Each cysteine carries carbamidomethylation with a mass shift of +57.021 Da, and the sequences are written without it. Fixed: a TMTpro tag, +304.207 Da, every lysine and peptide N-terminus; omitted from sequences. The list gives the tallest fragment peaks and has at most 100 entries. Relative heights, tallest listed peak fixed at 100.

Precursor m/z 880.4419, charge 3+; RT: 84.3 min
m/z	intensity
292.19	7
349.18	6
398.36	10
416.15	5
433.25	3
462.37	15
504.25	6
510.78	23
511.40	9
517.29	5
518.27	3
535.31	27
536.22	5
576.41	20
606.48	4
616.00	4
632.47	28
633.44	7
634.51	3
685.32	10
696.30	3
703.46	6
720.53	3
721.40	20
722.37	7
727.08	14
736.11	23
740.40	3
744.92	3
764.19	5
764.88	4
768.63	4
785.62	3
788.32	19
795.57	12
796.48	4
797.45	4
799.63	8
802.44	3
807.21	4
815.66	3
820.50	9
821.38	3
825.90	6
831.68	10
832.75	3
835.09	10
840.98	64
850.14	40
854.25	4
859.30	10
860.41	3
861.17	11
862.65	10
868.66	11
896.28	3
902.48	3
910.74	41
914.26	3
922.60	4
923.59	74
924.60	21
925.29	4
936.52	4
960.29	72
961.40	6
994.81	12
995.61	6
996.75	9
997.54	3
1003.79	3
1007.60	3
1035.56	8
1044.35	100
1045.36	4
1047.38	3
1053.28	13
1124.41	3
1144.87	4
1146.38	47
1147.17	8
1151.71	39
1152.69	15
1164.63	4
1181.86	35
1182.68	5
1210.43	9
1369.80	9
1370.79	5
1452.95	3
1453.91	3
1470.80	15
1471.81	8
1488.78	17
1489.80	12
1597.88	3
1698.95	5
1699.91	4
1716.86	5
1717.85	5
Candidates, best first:
1. QAQYQPMPTENQVVSVWAGTT: 99%
Modifications: only the fixed ones; Mass error: +0.6 ppm; Explained intensity: 62%; Backbone bonds with an ion: 13 of 20; Protein: ATP synthase subunit alpha (atpA, A0A5P2ANE4); Protein positions: 434-454; Precursor neutral mass: 2638.304 Da; Cleavage: one end was not made by the enzyme; Order not shown by the fragments: P6-M7, P8-Q12, S15-V16
Explained peaks: 1044.35 b16-H2O++, 923.59 b5, 960.29 b14++, 1146.38 b17++, 910.74 b13++, 1151.71 b7, 1181.86 b18++, 632.47 b3, 535.31 y5, 924.60 b5 iso1, 576.41 b7++, 721.40 y7, 1488.78 y14, 1152.69 b7 iso1, 462.37 b5++, 1470.80 y14-H2O, 1053.28 b16++, 795.57 b4, 994.81 b15-H2O++, 1489.80 y14 iso1, 861.17 b12++, 398.36 b4++, 1210.43 b19++, 820.50 y8, 1471.81 y14-H2O iso1, 633.44 b3 iso1, 722.37 y7 iso1, 703.46 y7-H2O, 504.25 b2, 349.18 y4, 1716.86 y16, 1698.95 y16-H2O, 536.22 y5 iso1, 517.29 y5-H2O, 1717.85 y16 iso1, 796.48 b4 iso1, 433.25 b1, 802.44 y8-H2O, 821.38 y8 iso1

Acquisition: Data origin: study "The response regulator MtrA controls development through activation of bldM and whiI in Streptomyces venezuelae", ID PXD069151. In terms of species, the sample is from Streptomyces venezuelae. Experimental condition: strain: NRRL B-65442; material: mycelium from agar colonies; time: 5 days; mixed channels: wild type and mtrA deletion, each on MYM agar and R2YE agar; genome: NZ_CP018074.1. Cleaved with trypsin. Instrument and fragmentation method: Orbitrap Eclipse, CID. Fragments were measured at unit resolution, so match them within 0.5 m/z.